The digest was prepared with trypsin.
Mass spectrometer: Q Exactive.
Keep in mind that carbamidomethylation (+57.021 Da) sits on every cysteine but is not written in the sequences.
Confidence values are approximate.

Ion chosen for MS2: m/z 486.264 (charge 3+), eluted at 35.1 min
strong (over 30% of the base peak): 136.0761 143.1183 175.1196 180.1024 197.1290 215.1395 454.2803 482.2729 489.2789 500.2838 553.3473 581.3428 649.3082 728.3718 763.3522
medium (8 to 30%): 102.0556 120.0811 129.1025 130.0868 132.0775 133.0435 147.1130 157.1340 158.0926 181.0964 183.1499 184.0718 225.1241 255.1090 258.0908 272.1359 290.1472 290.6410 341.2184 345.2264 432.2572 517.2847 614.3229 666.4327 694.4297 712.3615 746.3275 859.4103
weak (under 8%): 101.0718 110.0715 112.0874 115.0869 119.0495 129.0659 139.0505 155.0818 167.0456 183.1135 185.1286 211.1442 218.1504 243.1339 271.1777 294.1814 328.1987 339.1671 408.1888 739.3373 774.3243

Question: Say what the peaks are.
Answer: immonium R-NH3 at 112.0874 | immonium C(cam) at 133.0435 | y1-NH3+ at 158.0926 | y1+ at 175.1196 | b2-NH3+ at 255.1090 | y2-NH3+ at 271.1777 | b2+ at 272.1359 | y3-NH3+ at 328.1987 | y3+ at 345.2264 | y4+ at 432.2572 | a4+ at 454.2803 | b4+ at 482.2729 | y5+ at 489.2789 | a5+ at 553.3473 | b5+ at 581.3428 | y6+ at 649.3082 | a6+ at 666.4327 | b6+ at 694.4297 | y7-NH3+ at 746.3275 | y7+ at 763.3522 | y8-NH3+ at 859.4103

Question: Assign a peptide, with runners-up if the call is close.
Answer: DRPIVINCGSGLR, probability 99%

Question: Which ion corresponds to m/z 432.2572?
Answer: m/z 432.2572 is assigned as y4+, that is, the last 4 residues (SGLR), charge 1+.

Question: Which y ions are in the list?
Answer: y1, y3, y4, y5, y6 and y7.

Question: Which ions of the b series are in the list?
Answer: b2, b4, b5 and b6.

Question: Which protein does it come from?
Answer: Rhodanese domain-containing protein (HMPREF9195_01707, A0AA87NT87, Treponema medium), residues 507 to 519.